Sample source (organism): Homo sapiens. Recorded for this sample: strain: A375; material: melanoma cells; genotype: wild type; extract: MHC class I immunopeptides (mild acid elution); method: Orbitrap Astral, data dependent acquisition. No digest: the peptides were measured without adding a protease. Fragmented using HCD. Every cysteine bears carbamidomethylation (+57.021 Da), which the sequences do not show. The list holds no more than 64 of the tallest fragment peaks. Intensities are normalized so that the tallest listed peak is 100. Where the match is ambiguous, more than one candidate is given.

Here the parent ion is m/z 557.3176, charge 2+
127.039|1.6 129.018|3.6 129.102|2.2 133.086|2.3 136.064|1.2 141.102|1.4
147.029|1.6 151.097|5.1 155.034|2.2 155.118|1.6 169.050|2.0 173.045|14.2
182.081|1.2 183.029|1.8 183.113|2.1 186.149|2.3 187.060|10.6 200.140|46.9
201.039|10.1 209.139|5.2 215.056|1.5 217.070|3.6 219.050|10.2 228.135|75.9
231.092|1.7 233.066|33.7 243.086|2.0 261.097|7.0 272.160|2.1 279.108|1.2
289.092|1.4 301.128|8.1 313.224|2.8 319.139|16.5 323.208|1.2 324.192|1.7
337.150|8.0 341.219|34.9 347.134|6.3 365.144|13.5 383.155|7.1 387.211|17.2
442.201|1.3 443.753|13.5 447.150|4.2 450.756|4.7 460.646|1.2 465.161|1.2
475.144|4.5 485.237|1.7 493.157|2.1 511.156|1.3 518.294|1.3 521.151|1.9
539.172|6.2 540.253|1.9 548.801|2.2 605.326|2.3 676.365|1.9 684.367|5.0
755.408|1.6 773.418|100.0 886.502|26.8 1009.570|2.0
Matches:
- NIIPASTGAAKA	0.90
Mods: none | Formula: C48H84N14O16 | Calculated monoisotopic mass: 1112.6190 Da | Matched intensity: 59% | Backbone bonds with an ion: 5 of 11 | Order taken from the database: N1-I2, T7-A12
Interpreted peaks: 773.418 = y9; 228.135 = b2; 200.140 = a2; 341.219 = b3; 886.502 = y10; 387.211 = y9++; 443.753 = y10++; 313.224 = a3; 605.326 = y7; 548.801 = parent-NH3++; 272.160 = y3-NH3; 676.365 = y8; 485.237 = int(PASTGA); 324.192 = b3-NH3; 755.408 = y9-H2O; 518.294 = y6; 323.208 = b3-H2O